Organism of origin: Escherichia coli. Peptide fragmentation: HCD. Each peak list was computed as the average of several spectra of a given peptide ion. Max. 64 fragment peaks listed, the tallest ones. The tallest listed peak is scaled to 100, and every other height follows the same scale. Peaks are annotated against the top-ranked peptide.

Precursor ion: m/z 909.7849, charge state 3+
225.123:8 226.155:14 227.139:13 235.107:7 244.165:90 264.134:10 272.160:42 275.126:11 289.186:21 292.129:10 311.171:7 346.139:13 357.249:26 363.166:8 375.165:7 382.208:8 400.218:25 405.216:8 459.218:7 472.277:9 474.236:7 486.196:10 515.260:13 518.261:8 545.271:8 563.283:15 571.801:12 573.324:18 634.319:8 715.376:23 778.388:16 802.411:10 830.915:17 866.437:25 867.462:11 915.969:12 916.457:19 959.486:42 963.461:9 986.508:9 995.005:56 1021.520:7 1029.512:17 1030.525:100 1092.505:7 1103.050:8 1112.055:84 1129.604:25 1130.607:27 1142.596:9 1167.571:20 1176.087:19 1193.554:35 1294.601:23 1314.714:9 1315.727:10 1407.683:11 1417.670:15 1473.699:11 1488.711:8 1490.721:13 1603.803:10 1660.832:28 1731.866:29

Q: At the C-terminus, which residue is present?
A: Lysine, written K.

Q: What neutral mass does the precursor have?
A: It is 2726.333 Da, since (m/z − 1.00728) × 3 gives that value.

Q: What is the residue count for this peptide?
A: It contains 25 residues.

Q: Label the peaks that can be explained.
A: y2 at 244.165, y3 at 357.249, y4 at 472.277, y5 at 573.324, y8 at 963.461, y9 at 1092.505, y10 at 1193.554, y11 at 1294.601, y12 at 1407.683, b3 at 272.160, b4 at 400.218, b5 at 563.283, b6 at 634.319, y2-H2O at 226.155, y2-NH3 at 227.139, y17-H2O^2 at 959.486, b4-H2O at 382.208, b5-H2O at 545.271, internal QYA at 363.166, internal LQY at 405.216

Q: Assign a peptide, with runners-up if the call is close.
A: SALQYAASVAGLM(+57.02)ITTECM(+57.02)VTDLPK, confident, 98%

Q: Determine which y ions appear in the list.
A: y2, y3, y4, y5, y8, y9, y10, y11 and y12.

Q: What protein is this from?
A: Chaperonin GroEL (groEL, P0A6F5), residues 502 to 526.